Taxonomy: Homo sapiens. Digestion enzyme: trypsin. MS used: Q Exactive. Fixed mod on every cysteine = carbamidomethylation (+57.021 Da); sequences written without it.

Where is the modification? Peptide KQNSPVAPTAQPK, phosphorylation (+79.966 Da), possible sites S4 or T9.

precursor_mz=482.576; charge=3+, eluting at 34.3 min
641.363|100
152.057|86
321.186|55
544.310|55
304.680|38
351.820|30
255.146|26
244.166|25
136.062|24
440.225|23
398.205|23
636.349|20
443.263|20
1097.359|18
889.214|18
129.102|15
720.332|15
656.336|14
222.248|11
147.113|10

The modification resides on S4; written in full, KQNS(+79.97)PVAPTAQPK. The modification must be on S4, not on T9, to fit y6^2+ at 321.186, y5 at 544.310 and y6 at 641.363.

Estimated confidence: 99%
Peak labels: 129.102 -> y1-18; 147.113 -> y1; 244.166 -> y2; 321.186 -> y6^2+; 398.205 -> internal PTAQ; 440.225 -> b4-98; 443.263 -> y4; 544.310 -> y5; 636.349 -> b6-98; 641.363 -> y6